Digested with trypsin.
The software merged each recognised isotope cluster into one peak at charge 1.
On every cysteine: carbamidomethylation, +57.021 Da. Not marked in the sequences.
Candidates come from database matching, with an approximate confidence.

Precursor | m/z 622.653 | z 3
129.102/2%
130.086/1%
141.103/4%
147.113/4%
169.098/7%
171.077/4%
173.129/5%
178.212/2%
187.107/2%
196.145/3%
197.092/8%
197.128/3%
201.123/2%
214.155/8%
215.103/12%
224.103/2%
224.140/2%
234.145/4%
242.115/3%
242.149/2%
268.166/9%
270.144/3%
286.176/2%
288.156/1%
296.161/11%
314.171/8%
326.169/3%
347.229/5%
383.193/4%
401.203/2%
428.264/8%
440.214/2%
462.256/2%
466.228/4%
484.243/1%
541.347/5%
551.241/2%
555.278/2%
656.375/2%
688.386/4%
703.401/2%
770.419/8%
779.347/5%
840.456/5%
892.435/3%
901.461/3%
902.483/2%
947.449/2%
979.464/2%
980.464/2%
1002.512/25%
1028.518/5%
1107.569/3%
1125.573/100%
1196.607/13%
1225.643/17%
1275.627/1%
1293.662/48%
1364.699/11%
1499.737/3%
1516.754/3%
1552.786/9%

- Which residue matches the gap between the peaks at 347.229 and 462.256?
  The gap comes to 115.027. The residue that fits is aspartate (D), residue mass 115.027.

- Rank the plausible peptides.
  {"(ac)-ATVSTAPAPGMHQIDLSK": "99%"}

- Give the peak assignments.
  147.113 (y1); 234.145 (y2); 347.229 (y3); 462.256 (y4); 703.401 (y6); 840.456 (y7); 1028.518 (y9); 1125.573 (y10); 1196.607 (y11); 1293.662 (y12); 1364.699 (y13); 1552.786 (y15); 215.103 (b2); 314.171 (b3); 401.203 (b4); 129.102 (y1-H2O); 130.086 (y1-NH3); 1107.569 (y10-H2O); 197.092 (b2-H2O); 296.161 (b3-H2O); 383.193 (b4-H2O); 484.243 (b5-H2O); 555.278 (b6-H2O); 187.107 (a2); 286.176 (a3); 141.103 (int. AP-CO); 169.098 (int. AP); 173.129 (int. TV-CO); 201.123 (int. TV); 214.155 (int. QI-CO); 242.149 (int. QI); 270.144 (int. TAP); 288.156 (int. TVS); 551.241 (int. PGMHQ)

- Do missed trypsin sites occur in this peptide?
  None.

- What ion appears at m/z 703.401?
  Assignment for m/z 703.401: y6, i.e. the last 6 residues (QIDLSK), charge 1+.

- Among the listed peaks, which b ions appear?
  b2, b3 and b4.

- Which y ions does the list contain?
  y1, y2, y3, y4, y6, y7, y9, y10, y11, y12, y13 and y15.